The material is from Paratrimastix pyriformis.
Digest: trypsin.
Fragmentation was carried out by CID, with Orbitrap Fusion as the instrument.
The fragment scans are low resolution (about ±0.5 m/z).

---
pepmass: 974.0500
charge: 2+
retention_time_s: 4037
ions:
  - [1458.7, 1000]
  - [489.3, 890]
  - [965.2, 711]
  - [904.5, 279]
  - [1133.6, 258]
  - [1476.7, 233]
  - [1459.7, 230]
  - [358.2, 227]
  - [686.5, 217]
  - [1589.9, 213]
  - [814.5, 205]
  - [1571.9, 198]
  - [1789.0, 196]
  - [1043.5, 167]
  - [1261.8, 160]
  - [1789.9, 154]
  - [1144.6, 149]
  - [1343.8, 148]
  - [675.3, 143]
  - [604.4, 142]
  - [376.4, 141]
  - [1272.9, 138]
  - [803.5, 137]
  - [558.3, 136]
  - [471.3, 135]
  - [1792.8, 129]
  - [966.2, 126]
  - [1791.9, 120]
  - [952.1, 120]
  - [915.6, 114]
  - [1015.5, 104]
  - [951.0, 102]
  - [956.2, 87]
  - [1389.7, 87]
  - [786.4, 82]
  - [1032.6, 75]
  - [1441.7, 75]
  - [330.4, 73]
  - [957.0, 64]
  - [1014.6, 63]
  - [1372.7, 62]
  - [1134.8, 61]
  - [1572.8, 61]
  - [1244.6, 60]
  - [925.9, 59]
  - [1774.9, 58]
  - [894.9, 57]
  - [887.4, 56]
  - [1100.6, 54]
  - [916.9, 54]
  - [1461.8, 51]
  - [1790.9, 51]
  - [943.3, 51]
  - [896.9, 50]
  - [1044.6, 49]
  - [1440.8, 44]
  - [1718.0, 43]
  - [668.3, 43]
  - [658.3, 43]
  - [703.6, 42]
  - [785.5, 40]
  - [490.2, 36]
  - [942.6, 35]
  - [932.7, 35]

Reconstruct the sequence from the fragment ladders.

The precursor at m/z 974.0500 with charge 2+ has a neutral mass of 1946.085 Da.

Series: y; read from: C-terminus; start: water plus a proton (19.018):
y1 376.4: +357.4 = K(+229.16)
y2 489.3: +112.9 = L/I
y3 604.4: +115.1 = D
y4 675.3: +70.9 = A
y5 803.5: +128.2 = Q
y6 904.5: +101.0 = T
y7 1032.6: +128.1 = Q
y8 1133.6: +101.0 = T
y9 1261.8: +128.2 = Q
y10 1389.7: +127.9 = Q
y11 1476.7: +87.0 = S
y12 1589.9: +113.2 = L/I
Going from the last y ion to the whole peptide (MH+): 357.2 = Q with the terminal +229.16

The b series is read from the N-terminus and starts from a proton (1.007):
b1 358.2: +357.2 = Q with the terminal +229.16
b2 471.3: +113.1 = L/I
b3 558.3: +87.0 = S
b5 814.5: +256.2 = tentatively Q + Q
b6 915.6: +101.1 = T
b7 1043.5: +127.9 = Q
b8 1144.6: +101.1 = T
b10 1343.8: +199.2 = a gap that fits A + Q (order open)
b11 1458.7: +114.9 = D
What remains between the final b ion and the whole peptide (MH+, less water)? 470.4 = a gap that fits K(+229.16) + L/I (order open)

matched_peptide = (+229.16)-QLSQQTQTQADLK(+229.16); calculated_mass = 1946.084 Da. Note that the steps do not separate L from I.

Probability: 0.99
Fragment matches:
376.4	y1+
489.3	y2+
604.4	y3+
675.3	y4+
803.5	y5+
904.5	y6+
1032.6	y7+
1133.6	y8+
1261.8	y9+
1389.7	y10+
1476.7	y11+
1589.9	y12+
358.2	b1+
471.3	b2+
558.3	b3+
814.5	b5+
915.6	b6+
1043.5	b7+
1144.6	b8+
1343.8	b10+
1458.7	b11+
785.5	y5-H2O+
1014.6	y7-H2O+
1015.5	y7-NH3+
1372.7	y10-NH3+
668.3	b4-H2O+
1440.8	b11-H2O+
1441.7	b11-NH3+
686.5	b4+ or y10-H2O++
786.4	a5+ or y5-NH3+
1571.9	b12+ or y12-H2O+
965.2	precursor-H2O++
490.2	y2+ iso1
1044.6	b7+ iso1